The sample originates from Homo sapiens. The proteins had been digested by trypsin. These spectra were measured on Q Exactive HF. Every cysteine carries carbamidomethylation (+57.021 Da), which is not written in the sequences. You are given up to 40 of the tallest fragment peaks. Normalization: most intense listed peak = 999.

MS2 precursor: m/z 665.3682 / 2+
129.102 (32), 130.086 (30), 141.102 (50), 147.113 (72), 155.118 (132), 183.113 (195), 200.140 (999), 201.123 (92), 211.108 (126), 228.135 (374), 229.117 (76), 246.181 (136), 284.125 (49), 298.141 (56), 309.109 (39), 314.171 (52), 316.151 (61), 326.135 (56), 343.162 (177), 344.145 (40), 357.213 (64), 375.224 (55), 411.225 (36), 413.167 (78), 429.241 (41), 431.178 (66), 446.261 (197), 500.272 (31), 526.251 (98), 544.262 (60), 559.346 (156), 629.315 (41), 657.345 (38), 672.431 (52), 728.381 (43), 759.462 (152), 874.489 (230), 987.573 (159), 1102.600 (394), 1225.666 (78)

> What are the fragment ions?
{"147.11": "y1 +K", "246.18": "y2 +V", "375.22": "y3 +E", "446.26": "y4 +A", "559.35": "y5 +I", "672.43": "y6 +I", "759.46": "y7 +S", "874.49": "y8 +D", "987.57": "y9 +L", "1102.60": "y10 +D", "228.14": "b2 +NL", "343.16": "b3 +D", "129.10": "y1-H2O", "130.09": "y1-NH3", "357.21": "y3-H2O", "211.11": "b2-NH3", "326.14": "b3-NH3", "200.14": "a2", "183.11": "internal-SI-H2O", "201.12": "internal-SI", "229.12": "internal-LD", "298.14": "internal-LDS-H2O", "314.17": "internal-IAE", "316.15": "internal-LDS", "344.15": "internal-DLD", "431.18": "internal-DLDS"}

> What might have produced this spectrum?
NLDLDSIIAEVK
Confidence: 99%

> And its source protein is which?
Keratin, type II cytoskeletal 75 (KRT75, O95678), residues 313 to 324; the same sequence is also encoded elsewhere (other genes: 6).